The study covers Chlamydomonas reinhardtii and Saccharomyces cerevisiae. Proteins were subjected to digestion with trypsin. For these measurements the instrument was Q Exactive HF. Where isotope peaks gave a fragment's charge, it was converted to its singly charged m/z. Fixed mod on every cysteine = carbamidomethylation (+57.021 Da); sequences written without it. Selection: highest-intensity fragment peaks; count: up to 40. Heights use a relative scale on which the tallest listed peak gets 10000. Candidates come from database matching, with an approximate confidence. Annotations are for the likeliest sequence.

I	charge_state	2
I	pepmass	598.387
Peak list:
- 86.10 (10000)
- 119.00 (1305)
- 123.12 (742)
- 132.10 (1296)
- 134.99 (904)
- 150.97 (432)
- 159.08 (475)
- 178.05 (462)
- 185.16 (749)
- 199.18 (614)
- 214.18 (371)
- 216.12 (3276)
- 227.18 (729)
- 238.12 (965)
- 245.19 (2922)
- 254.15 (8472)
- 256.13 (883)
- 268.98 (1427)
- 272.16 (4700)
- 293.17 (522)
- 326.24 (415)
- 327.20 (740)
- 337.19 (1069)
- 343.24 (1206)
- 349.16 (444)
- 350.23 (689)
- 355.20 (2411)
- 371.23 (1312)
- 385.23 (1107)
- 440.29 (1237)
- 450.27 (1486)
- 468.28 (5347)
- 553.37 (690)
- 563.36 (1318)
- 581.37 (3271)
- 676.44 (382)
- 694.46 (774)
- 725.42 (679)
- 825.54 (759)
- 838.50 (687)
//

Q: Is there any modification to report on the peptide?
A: No, nothing to report.

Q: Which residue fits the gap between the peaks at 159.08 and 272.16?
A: A residue mass of 113.08, that of leucine or isoleucine (L/I), matches the observed gap of 113.08.

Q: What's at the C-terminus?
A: It is leucine or isoleucine (L/I).

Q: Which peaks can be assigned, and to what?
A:
Imm-L/I 86.10
b3-H2O 254.15
b5 468.28
b3 272.16
internal-PGTVLI 581.37
y2 245.19
internal-VPGT 355.20
b5-H2O 450.27
b4 371.23
y1 132.10
a5 440.29
a4 343.24
internal-PGT-H2O 238.12
internal-PGT 256.13
y8 825.54
y2-H2O 227.18
b9 838.50
b8 725.42
b2 159.08
internal-VLI 326.24

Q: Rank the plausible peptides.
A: ASLVPGTVLILL
Assignment confidence: 99%

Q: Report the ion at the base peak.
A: mz=86.10; ion=Imm-L/I; description=the immonium ion of leucine or isoleucine

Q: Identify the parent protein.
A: Large ribosomal subunit protein eL6A (RPL6A, Q02326, Saccharomyces cerevisiae), residues 32 to 43; number of other genes with the same peptide: 1.

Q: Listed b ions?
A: b2, b3, b4, b5, b8 and b9.